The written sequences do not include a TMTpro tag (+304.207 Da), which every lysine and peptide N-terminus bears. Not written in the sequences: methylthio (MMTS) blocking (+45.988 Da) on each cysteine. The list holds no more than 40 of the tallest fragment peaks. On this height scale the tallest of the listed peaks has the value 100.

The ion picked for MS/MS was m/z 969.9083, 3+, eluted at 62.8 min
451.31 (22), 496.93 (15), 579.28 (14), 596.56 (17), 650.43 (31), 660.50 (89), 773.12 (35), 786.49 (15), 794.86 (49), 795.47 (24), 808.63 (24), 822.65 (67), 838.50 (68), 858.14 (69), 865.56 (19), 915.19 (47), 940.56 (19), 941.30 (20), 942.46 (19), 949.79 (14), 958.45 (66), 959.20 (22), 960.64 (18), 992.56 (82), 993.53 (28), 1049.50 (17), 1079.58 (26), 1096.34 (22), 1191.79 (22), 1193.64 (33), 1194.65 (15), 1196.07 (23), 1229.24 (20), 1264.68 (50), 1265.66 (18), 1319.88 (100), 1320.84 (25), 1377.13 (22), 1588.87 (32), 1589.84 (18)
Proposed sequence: KLLEVQPQVANSPSSAAQK 99%
Mods: only the fixed ones
Molecular formula: C110[13C]21H222N28[15N]6O38
Theoretical neutral mass: 2906.7011 Da
Mass error: +0.7 ppm
Share of listed intensity explained: 77%
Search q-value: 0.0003
Source protein: EH domain-binding protein 1 (EHBP1, Q8NDI1)
Location: 953-971
Taxon: Homo sapiens
Stretches of unproven order: K1-V5, P7-Q8, P13-S14, S15-A16
Assignments: 451.31 y_1, 496.93 y_7^2+, 579.28 y_2, 596.56 b_5^2+, 650.43 y_3, 660.50 b_6^2+, 773.12 b_8^2+, 794.86 y_13^2+, 808.63 y_5, 822.65 a_2 or b_9^2+, 858.14 b_10^2+, 915.19 b_11^2+, 949.79 b_12-H2O^2+, 958.45 b_12^2+, 992.56 y_7, 993.53 y_7 M+1, 1079.58 y_8, 1191.79 b_5, 1193.64 y_9, 1194.65 y_9 M+1, 1229.24 b_18^2+, 1264.68 y_10, 1265.66 y_10 M+1, 1319.88 b_6, 1320.84 b_6 M+1, 1588.87 y_13, 1589.84 y_13 M+1

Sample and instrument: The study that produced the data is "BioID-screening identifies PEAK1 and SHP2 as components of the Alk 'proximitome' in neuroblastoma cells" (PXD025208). Source organism: Homo sapiens. Protease for the digest: trypsin. Setup: Orbitrap Fusion Lumos, CID. Fragment m/z values are accurate only to about 0.5.